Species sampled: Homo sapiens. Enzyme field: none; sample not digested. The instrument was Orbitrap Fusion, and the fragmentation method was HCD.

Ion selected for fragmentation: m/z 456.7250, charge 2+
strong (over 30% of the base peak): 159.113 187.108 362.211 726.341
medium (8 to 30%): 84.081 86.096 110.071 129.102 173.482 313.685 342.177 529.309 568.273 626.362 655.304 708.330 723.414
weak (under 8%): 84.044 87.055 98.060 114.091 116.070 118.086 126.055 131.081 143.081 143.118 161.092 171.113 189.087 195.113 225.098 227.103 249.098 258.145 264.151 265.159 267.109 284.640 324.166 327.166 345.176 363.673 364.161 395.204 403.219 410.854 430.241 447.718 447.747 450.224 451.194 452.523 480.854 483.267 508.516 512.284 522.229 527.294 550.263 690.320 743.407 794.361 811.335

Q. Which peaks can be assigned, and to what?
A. y1 +V (118.086), y3 +HS (342.177), y5 +PE (568.273), y5++ (284.640), y6 +S (655.304), y7 +A (726.341), y7++ (363.673), b2 +SV (187.108), b3 +A (258.145), b4 +S (345.176), b7 +PEH (708.330), y3-H2O (324.166), y5-H2O (550.263), b4-H2O (327.166), b7-H2O (690.320), a2 (159.113), precursor-H2O++ (447.718), internal-VA-CO (143.118), internal-VA (171.113), internal-HS (225.098), internal-PE (227.103), internal-EH-H2O (249.098), internal-EH (267.109), internal-PEH (364.161), internal-SPEH (451.194), imm(E-H2O) (84.044), imm(H) (110.071)

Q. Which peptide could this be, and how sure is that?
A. SVASPEHSV
Probability correct: 0.99

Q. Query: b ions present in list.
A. b2, b3, b4 and b7.

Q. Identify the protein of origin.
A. Nuclear factor erythroid 2-related factor 2 (NFE2L2, Q16236), residues 353 to 361.

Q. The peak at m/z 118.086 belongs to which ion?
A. The peak at m/z 118.086 comes from y1, that is, the last residue (V), charge 1+.

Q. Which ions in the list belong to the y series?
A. y1, y3, y5, y6 and y7.